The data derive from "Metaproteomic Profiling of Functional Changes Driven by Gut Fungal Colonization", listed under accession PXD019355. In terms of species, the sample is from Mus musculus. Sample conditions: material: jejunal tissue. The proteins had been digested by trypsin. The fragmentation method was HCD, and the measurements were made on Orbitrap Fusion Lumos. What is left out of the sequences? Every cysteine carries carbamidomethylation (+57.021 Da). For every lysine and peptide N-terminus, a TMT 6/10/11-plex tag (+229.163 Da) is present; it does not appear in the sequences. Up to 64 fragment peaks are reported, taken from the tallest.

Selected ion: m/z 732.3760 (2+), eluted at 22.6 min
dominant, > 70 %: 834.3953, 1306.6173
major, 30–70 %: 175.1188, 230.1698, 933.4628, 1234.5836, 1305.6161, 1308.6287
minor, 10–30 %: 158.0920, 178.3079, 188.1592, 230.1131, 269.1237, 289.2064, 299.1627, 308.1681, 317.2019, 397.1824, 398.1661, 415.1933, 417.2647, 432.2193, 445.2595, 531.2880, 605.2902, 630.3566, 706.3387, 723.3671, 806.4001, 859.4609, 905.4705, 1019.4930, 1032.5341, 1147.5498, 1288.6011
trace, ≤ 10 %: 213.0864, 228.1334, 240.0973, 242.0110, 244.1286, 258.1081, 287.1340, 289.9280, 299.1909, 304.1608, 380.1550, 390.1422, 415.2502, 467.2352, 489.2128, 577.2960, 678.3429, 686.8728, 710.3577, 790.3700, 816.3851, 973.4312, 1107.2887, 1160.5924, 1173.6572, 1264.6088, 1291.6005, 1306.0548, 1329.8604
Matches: {"SQCTQVVQER": "99%"}
Molecular formula: C56[13C]4H103N18[15N]O21S | Theoretical neutral mass: 1462.7401 Da | Precursor error: -1.8 ppm | Intensity explained: 60% | Backbone bonds with an ion: 9 of 9 | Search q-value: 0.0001 | Species: Mus musculus
Explained peaks: y1 +R (175.12), y2 +E (304.16), y3 +Q (432.22), y4 +V (531.29), y5 +V (630.36), y7 +TQ (859.46), y8 +C (1019.49), y9 +Q (1147.55), b1 +S (317.20), b2 +Q (445.26), b3 +C (605.29), b4 +T (706.34), b5 +Q (834.40), b6 +V (933.46), b7 +V (1032.53), b8 +Q (1160.59), y1-NH3 (158.09), y2-NH3 (287.13), y3-NH3 (415.19), b5-H2O (816.39), a1 (289.21), a2 (417.26), a3 (577.30), a4 (678.34), a5 (806.40), a6 (905.47), precursor-H2O²⁺ (723.37), int. QV (228.13), int. TQ (230.11), int. QE-H2O (240.10), int. QE (258.11), int. QCT (390.14), int. CTQV (489.21), whole tag (230.17)